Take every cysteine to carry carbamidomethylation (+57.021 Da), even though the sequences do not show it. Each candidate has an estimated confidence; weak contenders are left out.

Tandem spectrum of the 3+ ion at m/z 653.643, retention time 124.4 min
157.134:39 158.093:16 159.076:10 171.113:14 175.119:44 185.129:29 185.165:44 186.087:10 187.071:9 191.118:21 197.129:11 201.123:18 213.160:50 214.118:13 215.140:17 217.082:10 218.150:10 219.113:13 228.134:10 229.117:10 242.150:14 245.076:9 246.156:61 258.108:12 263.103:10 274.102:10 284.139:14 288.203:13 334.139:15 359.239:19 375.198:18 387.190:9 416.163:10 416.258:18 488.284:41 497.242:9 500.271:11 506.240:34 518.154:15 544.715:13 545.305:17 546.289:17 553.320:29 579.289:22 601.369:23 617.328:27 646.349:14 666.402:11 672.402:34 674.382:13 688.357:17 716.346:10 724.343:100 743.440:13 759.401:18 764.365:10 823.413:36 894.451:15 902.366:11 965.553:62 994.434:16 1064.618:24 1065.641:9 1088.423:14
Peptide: ITDGLTDYDAAVAFMEAR
Estimated confidence: confident
Modifications: none; Explained intensity: 33%; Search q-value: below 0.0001; Source protein: Octanoyltransferase (lipB, Q5LTM4)
Annotation: 175.119 [y1], 246.156 [y2], 375.198 [y3], 506.240 [y4], 724.343 [y6], 823.413 [y7], 894.451 [y8], 215.140 [b2], 387.190 [b4], 500.271 [b5], 716.346 [b7], 994.434 [b9], 158.093 [y1-NH3], 197.129 [b2-H2O], 242.150 [internal AAV], 258.108 [internal DAA], 274.102 [internal TDG]
Probably co-isolated: VLVNAGGPWVGELIHGALR/3 at m/z 653.37, with 213.160 [b2], 288.203 [y2], 359.239 [y3], 553.320 [y5], 666.402 [y6], 965.553 [y9], 1064.618 [y10]

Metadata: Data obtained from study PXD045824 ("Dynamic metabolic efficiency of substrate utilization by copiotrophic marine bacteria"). The study's record names Alteromonas macleodii and Ruegeria pomeroyi DSS-3. Recorded for this sample: strain: DSS-3; material: cells; medium: acetate. Proteolytic enzyme: trypsin. Spectra were acquired on Orbitrap Fusion.